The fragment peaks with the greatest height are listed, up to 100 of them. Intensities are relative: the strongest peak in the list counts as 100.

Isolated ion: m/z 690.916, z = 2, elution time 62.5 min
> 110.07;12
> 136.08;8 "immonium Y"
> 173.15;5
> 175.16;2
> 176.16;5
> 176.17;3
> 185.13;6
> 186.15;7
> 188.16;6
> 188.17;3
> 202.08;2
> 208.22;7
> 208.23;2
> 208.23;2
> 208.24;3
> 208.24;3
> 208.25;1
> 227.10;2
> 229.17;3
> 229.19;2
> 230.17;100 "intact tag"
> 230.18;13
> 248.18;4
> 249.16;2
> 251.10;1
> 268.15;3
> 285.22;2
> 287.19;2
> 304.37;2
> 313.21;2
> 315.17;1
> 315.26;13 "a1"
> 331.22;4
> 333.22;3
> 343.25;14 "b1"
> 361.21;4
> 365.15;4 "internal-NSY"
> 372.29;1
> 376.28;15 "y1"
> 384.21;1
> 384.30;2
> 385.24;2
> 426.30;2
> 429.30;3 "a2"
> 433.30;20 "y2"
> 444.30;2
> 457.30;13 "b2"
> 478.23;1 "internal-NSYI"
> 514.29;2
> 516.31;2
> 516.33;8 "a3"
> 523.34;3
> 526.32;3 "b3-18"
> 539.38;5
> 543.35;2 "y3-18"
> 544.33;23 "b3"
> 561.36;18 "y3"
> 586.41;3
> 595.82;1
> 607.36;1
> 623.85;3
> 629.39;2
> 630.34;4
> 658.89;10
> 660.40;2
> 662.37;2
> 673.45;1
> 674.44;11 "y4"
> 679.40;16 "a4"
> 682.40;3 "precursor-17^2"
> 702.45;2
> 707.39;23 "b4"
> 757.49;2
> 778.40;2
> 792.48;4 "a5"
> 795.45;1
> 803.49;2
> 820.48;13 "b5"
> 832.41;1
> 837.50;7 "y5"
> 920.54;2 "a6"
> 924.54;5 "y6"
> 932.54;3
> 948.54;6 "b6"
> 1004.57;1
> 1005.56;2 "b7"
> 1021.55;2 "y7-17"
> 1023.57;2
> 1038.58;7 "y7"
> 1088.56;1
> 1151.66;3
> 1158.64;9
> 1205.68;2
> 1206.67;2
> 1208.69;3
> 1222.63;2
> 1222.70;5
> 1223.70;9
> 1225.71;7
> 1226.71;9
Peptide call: [+229.1629]-LNSYIQGK[+229.1629]
Probability correct: 99%
Modifications: a TMT 6/10/11-plex tag on the N-terminus and a TMT 6/10/11-plex tag on K8
Theoretical neutral mass: 1379.8178 Da
Share of listed intensity explained: 60%
Protein: Heme-binding protein 2 (HEBP2, Q9Y5Z4)
Organism: Homo sapiens
Stretches of unproven order: none
Another precursor seems to contribute: [+229.1629]-TIYTSPIK[+229.1629]/2 at m/z 690.93, with b2 444.30, y3 586.41, b3 607.36, y4 673.45, b5 795.45

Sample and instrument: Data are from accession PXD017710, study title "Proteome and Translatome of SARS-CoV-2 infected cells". Derived from Homo sapiens. Experimental condition: run type: fraction series; material: cells; fraction: 6. Protease: trypsin. Instrument: Q Exactive HF; fragmentation: HCD.